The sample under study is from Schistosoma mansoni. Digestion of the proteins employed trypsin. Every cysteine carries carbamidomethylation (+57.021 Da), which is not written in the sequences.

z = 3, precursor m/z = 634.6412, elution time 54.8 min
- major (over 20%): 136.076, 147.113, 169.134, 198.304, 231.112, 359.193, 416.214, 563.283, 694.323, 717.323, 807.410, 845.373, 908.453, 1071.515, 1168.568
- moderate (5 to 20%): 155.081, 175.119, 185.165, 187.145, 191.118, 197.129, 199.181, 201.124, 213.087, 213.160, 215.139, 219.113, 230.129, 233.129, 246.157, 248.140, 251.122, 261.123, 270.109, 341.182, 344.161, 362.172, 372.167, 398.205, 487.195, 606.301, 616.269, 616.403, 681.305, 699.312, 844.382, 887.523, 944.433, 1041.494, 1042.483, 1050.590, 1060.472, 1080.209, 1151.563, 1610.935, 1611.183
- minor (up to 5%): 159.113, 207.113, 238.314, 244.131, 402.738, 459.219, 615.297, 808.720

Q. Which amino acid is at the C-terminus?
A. The residue is lysine (K).

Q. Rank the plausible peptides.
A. QFNDKTPYTIMFGPDK
ID confidence: 0.99

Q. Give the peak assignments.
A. [(694.323, "y6+"), (563.283, "y5+"), (416.214, "y4+"), (908.453, "y8+"), (1168.568, "y10+"), (136.076, "imm. Y"), (359.193, "y3+"), (717.323, "b6-NH3+"), (807.410, "y7+"), (147.113, "y1+"), (1071.515, "y9+"), (233.129, "internal PY-CO"), (487.195, "b4-H2O+"), (187.145, "internal TI-CO"), (344.161, "internal TPY-H2O"), (213.087, "internal PD"), (155.081, "internal GP"), (248.140, "a2+"), (215.139, "internal TI"), (616.269, "b5-NH3+"), (197.129, "internal TI-H2O"), (362.172, "internal TPY"), (270.109, "internal GPD"), (341.182, "y3-H2O+"), (398.205, "y4-H2O+"), (372.167, "b3-H2O+"), (261.123, "internal PY"), (244.131, "y2-H2O+"), (459.219, "internal NDKT")]

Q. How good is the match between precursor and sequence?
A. A theoretical m/z of 634.6416 puts the error at -0.6 ppm.

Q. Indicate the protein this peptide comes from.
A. SmIrV1 protein (Q04702), residues 156 to 171.

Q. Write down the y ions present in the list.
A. y1, y3, y4, y5, y6, y7, y8, y9 and y10.